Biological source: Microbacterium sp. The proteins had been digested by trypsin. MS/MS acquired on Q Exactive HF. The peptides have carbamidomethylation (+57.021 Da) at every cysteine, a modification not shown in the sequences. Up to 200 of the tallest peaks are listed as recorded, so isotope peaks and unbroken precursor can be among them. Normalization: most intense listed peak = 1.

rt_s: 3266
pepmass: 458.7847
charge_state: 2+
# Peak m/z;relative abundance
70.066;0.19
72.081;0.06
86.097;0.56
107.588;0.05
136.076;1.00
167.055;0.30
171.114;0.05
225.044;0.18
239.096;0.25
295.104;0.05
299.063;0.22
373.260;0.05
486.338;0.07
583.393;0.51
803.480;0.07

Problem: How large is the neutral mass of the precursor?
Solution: 915.555 Da, obtained as 2 × (m/z − 1.00728).

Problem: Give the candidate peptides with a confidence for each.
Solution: LGYPLVVR
Estimated confidence: confident
Other candidates: none found

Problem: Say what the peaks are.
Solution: P immonium (70.066), V immonium (72.081), L/I immonium (86.097), Y immonium (136.076), b2 (171.114), y3 (373.260), y4 (486.338), y5 (583.393), y7 (803.480)

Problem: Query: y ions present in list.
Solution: y3, y4, y5 and y7.